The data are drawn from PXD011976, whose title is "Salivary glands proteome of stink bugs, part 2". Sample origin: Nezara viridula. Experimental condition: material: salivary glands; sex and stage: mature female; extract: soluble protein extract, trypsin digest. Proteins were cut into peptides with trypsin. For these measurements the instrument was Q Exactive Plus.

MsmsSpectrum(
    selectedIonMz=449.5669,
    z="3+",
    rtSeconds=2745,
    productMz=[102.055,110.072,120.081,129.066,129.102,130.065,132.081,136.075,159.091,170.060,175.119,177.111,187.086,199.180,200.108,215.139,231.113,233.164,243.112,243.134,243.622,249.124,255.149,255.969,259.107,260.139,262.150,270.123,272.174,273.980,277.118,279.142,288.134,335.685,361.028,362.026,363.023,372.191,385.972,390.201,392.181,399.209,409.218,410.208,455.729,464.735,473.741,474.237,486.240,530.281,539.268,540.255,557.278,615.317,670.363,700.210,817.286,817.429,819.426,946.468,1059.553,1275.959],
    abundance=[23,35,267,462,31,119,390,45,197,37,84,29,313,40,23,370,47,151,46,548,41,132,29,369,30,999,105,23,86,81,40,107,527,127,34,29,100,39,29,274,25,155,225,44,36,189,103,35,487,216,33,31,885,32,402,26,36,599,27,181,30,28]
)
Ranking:
1. TWLEFLASHSR (99%)
Elemental formula: C62H91N17O17
Monoisotopic mass: 1345.6779 Da
Precursor error: +0.7 ppm
Explained intensity: 73%
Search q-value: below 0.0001
From protein: BOS complex subunit NCLN (NEZAVI_LOCUS4537, A0A9P0EAN7)
Protein positions: 439-449
Protein's organism: Nezara viridula
Neutral mass: 1345.679 Da
Order not shown by the fragments: T1-W2
Matched peaks:
102.055 immonium E
110.072 immonium H
120.081 immonium F
159.091 immonium W
175.119 y1
200.108 y3(2+)
215.139 internal LE-28
243.134 internal LE
243.622 y4(2+)
249.124 internal EF-28
259.107 internal EF-18
260.139 a2
262.150 y2
270.123 b2-18
277.118 internal EF
279.142 y5(2+)
288.134 b2
335.685 y6(2+)
372.191 internal LEF-18
390.201 internal LEF
399.209 y3
409.218 y7(2+)
464.735 y8-18(2+)
473.741 y8(2+)
486.240 y4
530.281 y9(2+)
539.268 y5-18
540.255 y5-17
557.278 y5
670.363 y6
817.429 y7
946.468 y8
1059.553 y9